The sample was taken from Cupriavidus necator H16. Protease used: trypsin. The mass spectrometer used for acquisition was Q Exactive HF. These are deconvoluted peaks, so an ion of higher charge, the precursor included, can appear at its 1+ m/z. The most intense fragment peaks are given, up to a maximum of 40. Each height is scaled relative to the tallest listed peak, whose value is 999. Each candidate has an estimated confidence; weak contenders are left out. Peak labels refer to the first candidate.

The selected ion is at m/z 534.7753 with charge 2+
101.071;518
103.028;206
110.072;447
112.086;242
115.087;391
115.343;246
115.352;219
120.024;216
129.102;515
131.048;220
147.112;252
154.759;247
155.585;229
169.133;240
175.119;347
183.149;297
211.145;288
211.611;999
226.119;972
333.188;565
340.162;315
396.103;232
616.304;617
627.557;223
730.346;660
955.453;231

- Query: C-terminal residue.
  Arginine, written R.

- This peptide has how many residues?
  10 amino acid residues.

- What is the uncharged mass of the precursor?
  Mass (neutral) 1067.536 Da, computed as (m/z − 1.00728) × 2.

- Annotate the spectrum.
  101.071 is immonium Q; 112.086 is immonium R-NH3; 175.119 is y1; 183.149 is a2; 211.145 is b2; 333.188 is y3; 340.162 is PQN internal; 616.304 is y6; 730.346 is y7; 955.453 is y9

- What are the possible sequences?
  {"LPQNPADTGR": 0.99}

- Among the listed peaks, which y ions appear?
  y1, y3, y6, y7 and y9.

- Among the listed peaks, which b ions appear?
  b2.

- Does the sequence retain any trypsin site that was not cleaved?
  None were missed.

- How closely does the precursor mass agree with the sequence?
  The m/z calculates to 534.7753, so the error is +0.1 ppm.